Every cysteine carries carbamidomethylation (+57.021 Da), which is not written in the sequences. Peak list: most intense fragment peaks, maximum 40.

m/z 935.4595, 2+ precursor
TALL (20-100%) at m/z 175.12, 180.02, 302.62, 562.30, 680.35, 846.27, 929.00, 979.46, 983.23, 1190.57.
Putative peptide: LYEESIRSPDTFWAR (prob. 0.60); else anything else (prob. 0.40)
Precursor neutral mass: 1868.904 Da
Interpreted peaks:
175.12  y1 +R
680.35  y5
979.46  y8 +SPD
1190.57  b10

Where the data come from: Sample from Aspergillus brasiliensis CBS 101740. Sample details: strain: CBS 101740; material: conidia; treatment: untreated control; dose: 0 J/cm2. The protease here was trypsin. MS/MS acquired on Q Exactive HF.